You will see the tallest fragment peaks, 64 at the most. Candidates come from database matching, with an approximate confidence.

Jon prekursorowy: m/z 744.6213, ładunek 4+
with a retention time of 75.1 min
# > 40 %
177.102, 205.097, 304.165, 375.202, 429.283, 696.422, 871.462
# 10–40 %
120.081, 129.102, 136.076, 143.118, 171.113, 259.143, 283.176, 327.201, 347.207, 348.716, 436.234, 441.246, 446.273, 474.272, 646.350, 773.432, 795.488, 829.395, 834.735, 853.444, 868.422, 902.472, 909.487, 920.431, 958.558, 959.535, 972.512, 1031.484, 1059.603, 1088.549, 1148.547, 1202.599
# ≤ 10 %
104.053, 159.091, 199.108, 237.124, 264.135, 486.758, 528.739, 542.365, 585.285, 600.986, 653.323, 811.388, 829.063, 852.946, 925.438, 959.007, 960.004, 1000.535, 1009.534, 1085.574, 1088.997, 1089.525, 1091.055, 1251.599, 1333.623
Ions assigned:
ion	m/z
y4	429.283
y5 +I	542.365
y7 +C[Carbamidomethyl]A	773.432
y8 +E	902.472
y9 +W	1088.549
y10 +N	1202.599
y16 2+	925.438
y18 2+ +PD	1031.484
y22 2+	1251.599
y22 3+	834.735
b2 +GF	205.097
b3 +V	304.165
b4 +A	375.202
b5 +V	474.272
y1-H2O	129.102
a2	177.102
a4	347.207
a5	446.273
internal VA-CO	143.118
internal VA	171.113
internal PT	199.108
internal PGK	283.176
internal PTK	327.201
internal PTKN	441.246
internal PTKNPD	653.323
imm M	104.053
imm F	120.081
imm W	159.091
Potential peptides: {"GFVAVPTKNPDGTMNLMNWEC[Carbamidomethyl]AIPGKK": 0.99}
Mods: carbamidomethylation on C21 | Calculated mass: 2974.4503 Da | Matched intensity: 57% | Cleavages seen: 12 of 26 | Protein's organism: Homo sapiens | Neutral mass: 2974.456 Da | Residues whose order the peaks leave open: G1-F2, P6-N9, P10-D11, G12-M17, C21-A22, P24-K27

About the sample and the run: The analysed material came from Homo sapiens. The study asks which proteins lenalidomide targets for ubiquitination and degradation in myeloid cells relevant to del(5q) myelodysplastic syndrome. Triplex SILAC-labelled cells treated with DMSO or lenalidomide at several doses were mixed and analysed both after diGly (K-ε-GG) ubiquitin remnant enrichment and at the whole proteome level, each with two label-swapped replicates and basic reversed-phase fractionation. Experimental condition: extract: whole proteome; method: triplex SILAC (light/medium/heavy), basic reversed-phase fractionation, Q Exactive; silac mix: light DMSO, medium lenalidomide 1 uM, heavy lenalidomide 10 uM; fraction: 01. How were the ions fragmented? By HCD.